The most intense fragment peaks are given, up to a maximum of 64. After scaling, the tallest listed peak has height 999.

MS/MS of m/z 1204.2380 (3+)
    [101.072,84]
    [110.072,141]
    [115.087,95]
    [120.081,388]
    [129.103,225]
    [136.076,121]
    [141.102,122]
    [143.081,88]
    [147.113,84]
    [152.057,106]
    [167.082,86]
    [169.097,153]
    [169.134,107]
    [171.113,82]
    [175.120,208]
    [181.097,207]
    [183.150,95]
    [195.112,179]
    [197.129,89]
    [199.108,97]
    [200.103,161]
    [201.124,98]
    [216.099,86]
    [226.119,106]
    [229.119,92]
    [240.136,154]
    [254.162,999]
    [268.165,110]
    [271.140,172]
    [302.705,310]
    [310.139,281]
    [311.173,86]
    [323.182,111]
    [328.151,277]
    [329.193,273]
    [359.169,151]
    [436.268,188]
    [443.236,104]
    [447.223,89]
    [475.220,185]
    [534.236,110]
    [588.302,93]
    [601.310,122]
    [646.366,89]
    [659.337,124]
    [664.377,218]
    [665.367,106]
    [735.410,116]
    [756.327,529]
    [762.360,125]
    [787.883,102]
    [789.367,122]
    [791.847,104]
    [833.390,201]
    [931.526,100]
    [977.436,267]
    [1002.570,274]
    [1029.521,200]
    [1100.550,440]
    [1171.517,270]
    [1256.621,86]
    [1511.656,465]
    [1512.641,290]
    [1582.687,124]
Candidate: RPS[Phospho]ILDAPVAPTEFLAAQAAPGADGHGMGMSANPGR, 99%
Mods: phosphorylation on S3
Theoretical neutral mass: 3609.6858 Da
Precursor error: +1.8 ppm
Explained intensity: 82%
Bond coverage: 16 of 35
Source protein: Serine/threonine-protein kinase TOR (NCU05608, Q7S6V7)
Organism: Neurospora crassa
Neutral mass: 3609.692 Da
Assignments:
    [101.072,84] <Q immonium>
    [110.072,141] <H immonium>
    [115.087,95] <AA-CO internal>
    [120.081,388] <F immonium>
    [129.103,225] <?>
    [136.076,121] <?>
    [141.102,122] <AP-CO internal>
    [143.081,88] <AA internal>
    [147.113,84] <?>
    [152.057,106] <?>
    [167.082,86] <?>
    [169.097,153] <AP internal>
    [169.134,107] <PV-CO internal>
    [171.113,82] <VA internal>
    [175.120,208] <y1>
    [181.097,207] <PT-H2O internal>
    [183.150,95] <?>
    [195.112,179] <?>
    [197.129,89] <PV internal>
    [199.108,97] <PT internal>
    [200.103,161] <AQ internal>
    [201.124,98] <LD-CO internal>
    [216.099,86] <?>
    [226.119,106] <APG internal>
    [229.119,92] <LD internal>
    [240.136,154] <AAP internal>
    [254.162,999] <b2>
    [268.165,110] <APV internal>
    [271.140,172] <AAQ internal>
    [302.705,310] <?>
    [310.139,281] <PTE-H2O internal>
    [311.173,86] <?>
    [323.182,111] <b3-H3PO4>
    [328.151,277] <PTE internal>
    [329.193,273] <y3>
    [359.169,151] <?>
    [436.268,188] <b4-H3PO4>
    [443.236,104] <y4>
    [447.223,89] <?>
    [475.220,185] <PTEF internal>
    [534.236,110] <b4>
    [588.302,93] <PTEFL internal>
    [601.310,122] <y6>
    [646.366,89] <?>
    [659.337,124] <PTEFLA internal>
    [664.377,218] <b6-H3PO4>
    [665.367,106] <b13-H3PO4(2+)>
    [735.410,116] <b7-H3PO4>
    [756.327,529] <y16(2+)>
    [762.360,125] <b6>
    [787.883,102] <b14(2+)>
    [789.367,122] <y8>
    [791.847,104] <y17(2+)>
    [833.390,201] <b7>
    [931.526,100] <b9-H3PO4>
    [977.436,267] <y10>
    [1002.570,274] <b10-H3PO4>
    [1029.521,200] <b9>
    [1100.550,440] <b10>
    [1171.517,270] <y12>
    [1256.621,86] <?>
    [1511.656,465] <y16>
    [1512.641,290] <?>
    [1582.687,124] <y17>

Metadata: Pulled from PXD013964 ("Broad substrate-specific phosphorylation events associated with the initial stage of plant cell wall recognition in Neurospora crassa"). This one is from Neurospora crassa. Sample conditions: strain: FGSC 2489; genotype: wild type; medium: Vogel's salts, pre-grown on 2% sucrose; treatment: D-galacturonic acid + L-rhamnose; dose: 1 mM each; time: 2 minute; extract: IMAC phosphopeptide enrichment. The digesting enzyme was trypsin. Acquisition was done on Q Exactive.